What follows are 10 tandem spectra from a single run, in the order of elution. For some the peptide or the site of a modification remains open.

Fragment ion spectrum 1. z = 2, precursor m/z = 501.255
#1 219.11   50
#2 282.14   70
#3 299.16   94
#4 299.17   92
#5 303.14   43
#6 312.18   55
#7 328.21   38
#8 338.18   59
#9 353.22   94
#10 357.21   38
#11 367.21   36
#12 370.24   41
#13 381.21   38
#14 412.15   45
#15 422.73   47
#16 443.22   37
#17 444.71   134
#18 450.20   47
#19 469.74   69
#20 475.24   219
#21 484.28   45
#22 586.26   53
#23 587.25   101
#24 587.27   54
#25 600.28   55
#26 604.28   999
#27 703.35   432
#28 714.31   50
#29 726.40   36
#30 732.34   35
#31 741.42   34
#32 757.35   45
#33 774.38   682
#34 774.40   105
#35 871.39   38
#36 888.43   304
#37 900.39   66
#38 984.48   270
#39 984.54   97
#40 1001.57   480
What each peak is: {"y2 +HR": 312.18, "y3 +Y": 475.24, "y4 +E": 604.28, "y5 +V": 703.35, "y6 +A": 774.40, "y7 +N": 888.43, "y7²⁺": 444.71, "b3 +LNA": 299.17, "y4-H2O": 586.26, "y4-NH3": 587.25, "y6-NH3": 757.35, "y7-NH3": 871.39, "b3-NH3": 282.14, "b4-NH3": 381.21}
Proposed peptide: LNAVEYHR
Posterior probability: 98%
Explained intensity: 50%
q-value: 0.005
Order not shown by the fragments: H7-R8

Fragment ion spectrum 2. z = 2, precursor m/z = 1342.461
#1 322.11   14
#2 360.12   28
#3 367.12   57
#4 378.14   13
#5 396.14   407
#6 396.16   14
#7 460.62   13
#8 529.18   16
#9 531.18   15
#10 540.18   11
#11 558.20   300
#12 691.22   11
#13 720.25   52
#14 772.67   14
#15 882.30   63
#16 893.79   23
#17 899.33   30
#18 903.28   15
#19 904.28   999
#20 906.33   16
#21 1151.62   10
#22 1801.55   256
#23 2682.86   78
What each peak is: -
Proposed peptide: unassigned

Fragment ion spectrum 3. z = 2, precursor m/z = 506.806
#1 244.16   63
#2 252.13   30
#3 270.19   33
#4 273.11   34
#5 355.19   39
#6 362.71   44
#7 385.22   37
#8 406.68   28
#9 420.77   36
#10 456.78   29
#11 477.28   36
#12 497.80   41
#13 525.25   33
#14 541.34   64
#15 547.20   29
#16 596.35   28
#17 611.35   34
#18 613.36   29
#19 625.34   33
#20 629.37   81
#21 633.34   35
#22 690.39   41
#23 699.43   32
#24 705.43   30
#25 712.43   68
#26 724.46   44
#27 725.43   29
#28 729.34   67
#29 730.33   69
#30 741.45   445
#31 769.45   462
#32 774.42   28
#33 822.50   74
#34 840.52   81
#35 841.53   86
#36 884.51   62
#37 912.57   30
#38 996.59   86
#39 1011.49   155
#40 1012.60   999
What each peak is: -
Proposed peptide: unidentified

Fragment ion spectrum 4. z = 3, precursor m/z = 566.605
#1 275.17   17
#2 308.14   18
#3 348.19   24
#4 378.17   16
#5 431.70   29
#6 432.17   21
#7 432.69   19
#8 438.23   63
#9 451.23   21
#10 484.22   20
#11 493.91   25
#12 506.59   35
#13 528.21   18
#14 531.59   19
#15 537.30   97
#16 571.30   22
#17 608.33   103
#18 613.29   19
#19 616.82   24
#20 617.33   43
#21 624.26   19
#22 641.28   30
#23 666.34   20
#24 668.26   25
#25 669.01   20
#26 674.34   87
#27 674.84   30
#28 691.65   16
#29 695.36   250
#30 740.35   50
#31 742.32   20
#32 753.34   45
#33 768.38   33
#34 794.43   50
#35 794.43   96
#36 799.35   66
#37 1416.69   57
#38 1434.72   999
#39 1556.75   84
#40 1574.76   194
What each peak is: -
Proposed peptide: not identified

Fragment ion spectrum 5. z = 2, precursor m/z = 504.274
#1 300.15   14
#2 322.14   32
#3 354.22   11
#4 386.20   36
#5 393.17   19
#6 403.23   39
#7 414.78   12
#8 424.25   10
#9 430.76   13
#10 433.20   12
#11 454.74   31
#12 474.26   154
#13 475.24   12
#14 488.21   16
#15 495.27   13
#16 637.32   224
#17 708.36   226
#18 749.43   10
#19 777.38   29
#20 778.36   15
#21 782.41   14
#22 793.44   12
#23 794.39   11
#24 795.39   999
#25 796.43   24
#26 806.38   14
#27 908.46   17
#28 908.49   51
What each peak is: {"y3 +LDR": 403.23, "y4 +A": 474.26, "y5 +Y": 637.32, "y6 +A": 708.36, "y7 +S": 795.39, "y8 +I": 908.49, "y8²⁺": 454.74, "y3-NH3": 386.20, "y7-H2O": 777.38, "y7-NH3": 778.36, "precursor-H2O²⁺": 495.27, "SAY internal": 322.14}
Proposed peptide: VISAYALDR
Posterior probability: 98%
Explained intensity: 89%
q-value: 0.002
Order not shown by the fragments: L7-R9

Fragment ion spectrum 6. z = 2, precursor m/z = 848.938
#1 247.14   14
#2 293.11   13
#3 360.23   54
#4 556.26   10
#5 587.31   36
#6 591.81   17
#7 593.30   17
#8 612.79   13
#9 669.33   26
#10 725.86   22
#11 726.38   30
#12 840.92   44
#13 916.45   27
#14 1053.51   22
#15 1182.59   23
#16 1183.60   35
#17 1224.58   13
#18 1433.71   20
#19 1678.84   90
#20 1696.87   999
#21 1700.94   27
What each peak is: -
Proposed peptide: unidentified

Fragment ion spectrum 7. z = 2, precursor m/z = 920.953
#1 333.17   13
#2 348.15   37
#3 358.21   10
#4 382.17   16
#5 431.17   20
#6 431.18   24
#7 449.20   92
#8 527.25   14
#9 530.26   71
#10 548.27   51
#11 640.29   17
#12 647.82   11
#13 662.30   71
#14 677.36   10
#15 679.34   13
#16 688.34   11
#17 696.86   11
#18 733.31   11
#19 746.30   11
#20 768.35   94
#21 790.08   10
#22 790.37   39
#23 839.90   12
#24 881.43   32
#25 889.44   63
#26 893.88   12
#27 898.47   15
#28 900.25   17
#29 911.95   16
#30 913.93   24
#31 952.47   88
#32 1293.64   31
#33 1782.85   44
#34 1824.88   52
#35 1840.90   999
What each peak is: -
Proposed peptide: unassigned

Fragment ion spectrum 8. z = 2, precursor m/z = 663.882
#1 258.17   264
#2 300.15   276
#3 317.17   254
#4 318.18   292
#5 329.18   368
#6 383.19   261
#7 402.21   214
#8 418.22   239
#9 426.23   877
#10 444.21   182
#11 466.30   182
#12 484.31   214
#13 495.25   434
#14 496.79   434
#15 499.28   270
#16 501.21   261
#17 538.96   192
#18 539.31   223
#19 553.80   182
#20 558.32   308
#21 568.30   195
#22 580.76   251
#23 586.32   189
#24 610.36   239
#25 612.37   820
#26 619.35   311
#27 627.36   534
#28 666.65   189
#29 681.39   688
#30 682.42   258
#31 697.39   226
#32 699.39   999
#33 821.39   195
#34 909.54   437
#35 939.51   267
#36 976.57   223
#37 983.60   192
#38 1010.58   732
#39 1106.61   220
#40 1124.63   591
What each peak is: -
Proposed peptide: no confident match

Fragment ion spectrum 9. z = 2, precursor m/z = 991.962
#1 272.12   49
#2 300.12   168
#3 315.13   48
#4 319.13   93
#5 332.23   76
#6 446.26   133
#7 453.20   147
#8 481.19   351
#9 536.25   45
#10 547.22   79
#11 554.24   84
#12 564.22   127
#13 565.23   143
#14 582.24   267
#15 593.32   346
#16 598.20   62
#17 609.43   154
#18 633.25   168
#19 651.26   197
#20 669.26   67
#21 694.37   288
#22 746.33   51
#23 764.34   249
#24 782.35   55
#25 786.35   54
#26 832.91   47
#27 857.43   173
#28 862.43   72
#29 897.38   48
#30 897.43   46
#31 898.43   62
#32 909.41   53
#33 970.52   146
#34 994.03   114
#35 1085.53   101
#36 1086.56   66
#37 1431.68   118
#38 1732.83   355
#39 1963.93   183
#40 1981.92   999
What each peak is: -
Proposed peptide: no confident match

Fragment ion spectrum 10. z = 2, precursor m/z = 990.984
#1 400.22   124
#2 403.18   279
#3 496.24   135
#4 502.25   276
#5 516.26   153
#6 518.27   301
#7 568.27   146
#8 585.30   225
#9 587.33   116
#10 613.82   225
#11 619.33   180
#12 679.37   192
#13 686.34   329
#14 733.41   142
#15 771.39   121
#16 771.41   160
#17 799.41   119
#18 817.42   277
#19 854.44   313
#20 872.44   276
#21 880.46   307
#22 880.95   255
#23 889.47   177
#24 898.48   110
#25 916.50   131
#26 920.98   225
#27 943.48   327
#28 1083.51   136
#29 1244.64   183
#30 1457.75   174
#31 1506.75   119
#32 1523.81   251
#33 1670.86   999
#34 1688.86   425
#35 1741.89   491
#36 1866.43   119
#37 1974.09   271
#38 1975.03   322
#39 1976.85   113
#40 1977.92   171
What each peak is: -
Proposed peptide: no confident match

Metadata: The protease here was trypsin.